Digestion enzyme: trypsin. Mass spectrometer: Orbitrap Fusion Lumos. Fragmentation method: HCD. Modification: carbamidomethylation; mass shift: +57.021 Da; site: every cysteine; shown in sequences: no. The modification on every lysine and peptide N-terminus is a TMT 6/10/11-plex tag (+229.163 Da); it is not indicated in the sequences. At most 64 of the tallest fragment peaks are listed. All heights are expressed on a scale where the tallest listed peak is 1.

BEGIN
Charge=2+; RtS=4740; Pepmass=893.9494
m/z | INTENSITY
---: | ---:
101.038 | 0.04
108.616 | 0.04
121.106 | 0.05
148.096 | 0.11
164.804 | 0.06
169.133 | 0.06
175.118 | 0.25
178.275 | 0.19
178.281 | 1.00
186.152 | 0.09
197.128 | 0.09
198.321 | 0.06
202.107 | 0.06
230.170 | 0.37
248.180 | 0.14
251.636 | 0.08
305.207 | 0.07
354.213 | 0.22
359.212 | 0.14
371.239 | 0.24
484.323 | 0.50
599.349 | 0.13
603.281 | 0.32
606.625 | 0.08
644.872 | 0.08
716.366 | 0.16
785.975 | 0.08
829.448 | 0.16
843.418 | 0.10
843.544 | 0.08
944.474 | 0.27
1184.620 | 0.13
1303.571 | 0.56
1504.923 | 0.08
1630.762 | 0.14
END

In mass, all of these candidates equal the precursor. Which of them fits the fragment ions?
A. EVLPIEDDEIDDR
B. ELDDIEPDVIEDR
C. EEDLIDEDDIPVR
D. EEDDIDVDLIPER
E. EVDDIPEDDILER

Option: C; peptide: EEDLIDEDDIPVR.

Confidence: secure
Fragment ions:
- 1303.57: b9
- 484.32: y4
- 230.17: intact tag
- 603.28: b3
- 944.47: b6
- 175.12: y1
- 371.24: y3
- 354.21: y3-17
- 716.37: b4
- 829.45: b5
- 359.21: b1
- 1184.62: y10
- 599.35: y5
- 843.42: y7
- 197.13: int PV
- 169.13: int PV-28